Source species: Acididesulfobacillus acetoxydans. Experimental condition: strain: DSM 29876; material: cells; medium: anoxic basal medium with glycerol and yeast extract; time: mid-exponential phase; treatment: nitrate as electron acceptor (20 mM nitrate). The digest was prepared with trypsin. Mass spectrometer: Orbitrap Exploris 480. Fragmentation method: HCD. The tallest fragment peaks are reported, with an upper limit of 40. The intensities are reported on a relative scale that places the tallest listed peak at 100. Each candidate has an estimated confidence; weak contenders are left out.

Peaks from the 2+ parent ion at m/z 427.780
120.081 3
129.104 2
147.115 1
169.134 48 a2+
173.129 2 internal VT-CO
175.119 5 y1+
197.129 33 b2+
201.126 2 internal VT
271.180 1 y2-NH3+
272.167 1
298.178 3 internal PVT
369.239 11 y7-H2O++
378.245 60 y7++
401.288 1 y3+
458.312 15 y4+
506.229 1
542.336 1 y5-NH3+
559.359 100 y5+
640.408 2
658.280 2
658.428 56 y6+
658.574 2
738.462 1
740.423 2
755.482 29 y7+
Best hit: VPVTGLLR
Probability: 99%
Also possible: none found
PTMs: none
Elemental formula: C39H71N11O10
Matched intensity: 96%
Cleavages seen: 6 of 7
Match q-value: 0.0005
From protein: D-tagatose-1,6-bisphosphate aldolase subunit GatY (DEACI_0378, A0A8S0WVP0)